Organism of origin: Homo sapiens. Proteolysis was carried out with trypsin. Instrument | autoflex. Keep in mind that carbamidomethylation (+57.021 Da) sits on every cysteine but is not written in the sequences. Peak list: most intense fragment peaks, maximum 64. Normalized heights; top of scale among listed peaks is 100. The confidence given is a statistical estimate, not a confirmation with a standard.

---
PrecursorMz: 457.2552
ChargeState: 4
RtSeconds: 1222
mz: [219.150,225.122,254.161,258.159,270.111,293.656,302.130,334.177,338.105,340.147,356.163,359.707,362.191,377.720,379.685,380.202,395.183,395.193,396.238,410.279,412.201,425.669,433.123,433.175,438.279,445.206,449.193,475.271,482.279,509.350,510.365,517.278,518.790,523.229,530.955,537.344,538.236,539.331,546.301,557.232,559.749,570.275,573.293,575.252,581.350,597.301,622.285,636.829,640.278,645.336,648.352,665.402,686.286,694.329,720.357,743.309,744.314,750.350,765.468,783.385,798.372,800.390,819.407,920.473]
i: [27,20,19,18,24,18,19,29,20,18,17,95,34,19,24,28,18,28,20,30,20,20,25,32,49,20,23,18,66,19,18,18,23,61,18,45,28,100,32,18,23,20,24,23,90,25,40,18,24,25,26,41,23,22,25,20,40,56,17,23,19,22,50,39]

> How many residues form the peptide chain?
16 residues in total.

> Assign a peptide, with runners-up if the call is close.
LRPAVQQLDSHVHAVR
Match confidence: high

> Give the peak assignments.
359.707 → y(6)^2
438.279 → b(4)
482.279 → y(4)
509.350 → a(5)
517.278 → y(9)^2
537.344 → b(5)
581.350 → y(5)
636.829 → y(11)-NH3^2
645.336 → y(11)^2
665.402 → b(6)
920.473 → y(8)

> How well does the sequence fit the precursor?
Calc. m/z 457.2591, error -8.4 ppm.

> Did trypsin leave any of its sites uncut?
There are none.

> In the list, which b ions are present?
b4, b5 and b6.